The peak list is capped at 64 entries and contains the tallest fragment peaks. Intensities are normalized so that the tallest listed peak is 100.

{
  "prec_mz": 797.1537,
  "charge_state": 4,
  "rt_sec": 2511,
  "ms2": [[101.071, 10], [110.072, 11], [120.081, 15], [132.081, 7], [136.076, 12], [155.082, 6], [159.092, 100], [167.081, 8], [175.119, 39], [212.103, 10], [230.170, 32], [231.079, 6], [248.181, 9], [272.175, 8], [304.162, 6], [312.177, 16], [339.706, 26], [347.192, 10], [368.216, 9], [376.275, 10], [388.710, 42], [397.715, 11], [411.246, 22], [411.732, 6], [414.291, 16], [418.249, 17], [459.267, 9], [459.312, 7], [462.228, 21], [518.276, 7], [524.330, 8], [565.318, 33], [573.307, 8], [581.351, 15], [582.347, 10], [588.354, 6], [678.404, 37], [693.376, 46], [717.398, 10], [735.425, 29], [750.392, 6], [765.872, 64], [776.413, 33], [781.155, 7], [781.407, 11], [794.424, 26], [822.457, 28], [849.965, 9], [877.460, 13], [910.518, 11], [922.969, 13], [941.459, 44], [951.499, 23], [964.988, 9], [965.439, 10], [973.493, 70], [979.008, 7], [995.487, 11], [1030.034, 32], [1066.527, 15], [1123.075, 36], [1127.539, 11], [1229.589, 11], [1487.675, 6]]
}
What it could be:
1. [+229.1629]-STFQTM[+15.9949]WITK[+229.1629]EEYDESGPGIVHR	confident, 99%
Mods: a TMT 6/10/11-plex tag on the N-terminus, oxidation on M6 and a TMT 6/10/11-plex tag on K10 | Chemical formula: C136[13C]8H219N33[15N]2O44S | Mass error: -1.5 ppm | Share of listed intensity explained: 76% | Bonds covered: 20 of 22 | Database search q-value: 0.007 | From protein: Skeletal muscle actin 1 (ActSK1, A0A0B5J9E4) | Location: 351-373 | Termini: one end was not made by the enzyme | Order taken from the database: S1-T2
Ion assignments:
- Imm-Q, 101.071
- Imm-H, 110.072
- Imm-F, 120.081
- Imm-Y, 136.076
- internal GP, 155.082
- Imm-W, 159.092
- y1, 175.119
- internal GPG, 212.103
- whole tag, 230.170
- y2, 312.177
- y6²⁺, 339.706
- y7²⁺, 368.216
- y3, 411.246
- y8²⁺, 411.732
- b2, 418.249
- internal TK[+229.1629], 459.312
- y4, 524.330
- b3, 565.318
- y5, 581.351
- internal TK[+229.1629]E, 588.354
- y6, 678.404
- b4, 693.376
- internal TK[+229.1629]EE, 717.398
- y7, 735.425
- b5-H2O, 776.413
- p-CH4SO⁴⁺, 781.155
- p-CH4SO⁴⁺ 13C, 781.407
- b5, 794.424
- y8, 822.457
- b10²⁺, 849.965
- b6-CH4SO, 877.460
- y14²⁺, 922.969
- b6, 941.459
- y9, 951.499
- y15-NH3²⁺, 964.988
- y15²⁺, 973.493
- b12²⁺, 979.008
- y16²⁺, 1030.034
- y10, 1066.527
- y17²⁺, 1123.075
- b7, 1127.539
- y11, 1229.589
- y13, 1487.675

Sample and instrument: The sample comes from Eriocheir sinensis. The sample: material: androgenic gland. The digestion used trypsin. Mass spectrometer Q Exactive HF, fragmentation HCD.